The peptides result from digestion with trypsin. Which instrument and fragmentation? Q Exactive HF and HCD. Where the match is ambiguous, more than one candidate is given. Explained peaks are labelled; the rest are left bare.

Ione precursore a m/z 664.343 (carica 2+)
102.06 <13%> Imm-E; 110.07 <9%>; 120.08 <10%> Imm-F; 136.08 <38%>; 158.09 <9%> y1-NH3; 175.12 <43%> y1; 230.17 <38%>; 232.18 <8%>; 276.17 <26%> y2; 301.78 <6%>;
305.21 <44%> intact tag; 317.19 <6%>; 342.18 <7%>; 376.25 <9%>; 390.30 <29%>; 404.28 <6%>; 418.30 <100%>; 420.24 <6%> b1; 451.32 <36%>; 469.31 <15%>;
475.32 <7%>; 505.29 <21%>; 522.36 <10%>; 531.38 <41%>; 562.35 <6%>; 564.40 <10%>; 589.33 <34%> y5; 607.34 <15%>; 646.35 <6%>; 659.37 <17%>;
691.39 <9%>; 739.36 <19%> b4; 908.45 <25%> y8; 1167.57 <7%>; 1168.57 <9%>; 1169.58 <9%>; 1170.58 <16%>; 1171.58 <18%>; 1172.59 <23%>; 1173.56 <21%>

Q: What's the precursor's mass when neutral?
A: It comes to 1326.671 Da, via (m/z − 1.00728) × 2.

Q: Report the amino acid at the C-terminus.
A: Arginine, written R.

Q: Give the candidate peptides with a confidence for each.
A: (+304.21)-DGFDLAETR
Match confidence: confident, 98%

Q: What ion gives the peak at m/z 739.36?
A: m/z 739.36 is assigned as b4, that is, the first 4 residues (DGFD), charge 1+.

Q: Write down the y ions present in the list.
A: y1, y2, y5 and y8.

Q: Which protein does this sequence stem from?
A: (thale cress) hypothetical protein (AT9943_LOCUS21802, A0A7G2FJ54), residues 581 to 589; it is shared, with other genes numbering 5.